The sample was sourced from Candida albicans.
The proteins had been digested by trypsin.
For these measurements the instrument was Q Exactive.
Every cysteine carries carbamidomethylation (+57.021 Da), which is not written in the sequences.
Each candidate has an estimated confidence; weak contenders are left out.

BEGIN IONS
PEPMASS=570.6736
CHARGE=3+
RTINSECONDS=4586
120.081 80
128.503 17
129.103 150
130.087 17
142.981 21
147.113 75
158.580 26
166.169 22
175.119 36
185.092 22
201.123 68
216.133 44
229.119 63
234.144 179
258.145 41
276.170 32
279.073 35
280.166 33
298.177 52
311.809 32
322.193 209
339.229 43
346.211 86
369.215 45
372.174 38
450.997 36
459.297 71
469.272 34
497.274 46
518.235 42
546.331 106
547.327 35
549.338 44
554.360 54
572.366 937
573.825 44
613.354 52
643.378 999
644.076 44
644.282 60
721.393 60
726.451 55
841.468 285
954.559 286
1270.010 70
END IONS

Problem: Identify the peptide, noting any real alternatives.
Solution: LDLKLEELLPSLAQK (prob. 99%)

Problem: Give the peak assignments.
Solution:
129.103,y1-H2O
130.087,y1-NH3
147.113,y1
185.092,internal-PS
201.123,a2
229.119,b2
258.145,y2-NH3
280.166,internal-LPS-H2O
298.177,internal-LPS
322.193,y6²⁺
346.211,y3
369.215,internal-PSLA
459.297,y4
469.272,b8-NH3²⁺
497.274,internal-PSLAQ
546.331,y5
643.378,y6
841.468,b7
954.559,b8

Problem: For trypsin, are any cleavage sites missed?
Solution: Yes; the enzyme missed 1, after K4.

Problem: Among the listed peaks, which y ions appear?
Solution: y1, y3, y4, y5 and y6.

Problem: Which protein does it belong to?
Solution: Peptide alpha-N-acetyltransferase complex A subunit (CAALFM_CR10400WA, A0A1D8PU80), residues 182 to 196.

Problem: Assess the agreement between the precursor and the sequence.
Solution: From the calculated m/z, 570.6731, an error of +0.9 ppm follows.